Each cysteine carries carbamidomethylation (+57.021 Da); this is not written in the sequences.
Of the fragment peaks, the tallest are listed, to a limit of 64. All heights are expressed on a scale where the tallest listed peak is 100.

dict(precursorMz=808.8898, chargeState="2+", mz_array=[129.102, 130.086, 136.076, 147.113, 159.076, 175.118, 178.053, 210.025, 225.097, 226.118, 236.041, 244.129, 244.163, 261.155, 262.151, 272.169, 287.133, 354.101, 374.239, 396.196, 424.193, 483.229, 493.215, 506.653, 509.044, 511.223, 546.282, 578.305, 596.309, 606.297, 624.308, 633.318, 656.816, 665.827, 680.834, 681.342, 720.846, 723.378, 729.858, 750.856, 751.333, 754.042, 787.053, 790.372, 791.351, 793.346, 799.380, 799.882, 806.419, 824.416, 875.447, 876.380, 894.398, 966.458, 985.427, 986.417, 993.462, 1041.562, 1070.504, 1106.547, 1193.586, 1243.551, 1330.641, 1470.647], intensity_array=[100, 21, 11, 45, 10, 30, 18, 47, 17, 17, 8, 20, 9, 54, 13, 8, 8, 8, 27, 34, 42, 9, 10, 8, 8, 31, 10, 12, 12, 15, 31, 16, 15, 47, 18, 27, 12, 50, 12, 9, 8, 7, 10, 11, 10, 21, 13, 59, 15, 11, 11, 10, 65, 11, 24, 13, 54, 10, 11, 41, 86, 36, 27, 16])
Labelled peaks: y1 +K (147.113), y2 +N (261.155), y3 +L (374.239), y5 +GD (546.282), y6 +S (633.318), y7 +C (793.346), y8 +T (894.398), y9 +V (993.462), y10 +L (1106.547), y11 +S (1193.586), y12 +H (1330.641), y12++ (665.827), y13++ +Q (729.858), b2 +TG (159.076), b3 +Q (287.133), b4 +H (424.193), b5 +S (511.223), b6 +L (624.308), b7 +V (723.378), b8 +T (824.416), b12 (1243.551), b14 +LN (1470.647), y1-H2O (129.102), y1-NH3 (130.086), y2-NH3 (244.129), y8-H2O (876.380), y12-H2O++ (656.816), y13-H2O++ (720.846), b5-H2O (493.215), b6-H2O (606.297), b8-H2O (806.419), b9-H2O (966.458), a4 (396.196), a5 (483.229), a6 (596.309), precursor-H2O++ (799.882), internal HS (225.097)
Matches:
1. TGQHSLVTCSGDLNK [very high]
Formula: C65H109N21O25S
Explained intensity: 74%
Taxon: Mus musculus
Measured neutral mass: 1615.765 Da
Order not shown by the fragments: T1-G2, G11-D12

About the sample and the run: Organism: Mus musculus. Sample details: strain: E14TG2a embryonic stem cells; material: nuclear extract; genotype: control (no tagged E2F6); treatment: anti-HA immunoprecipitation. Recorded on Q Exactive Plus.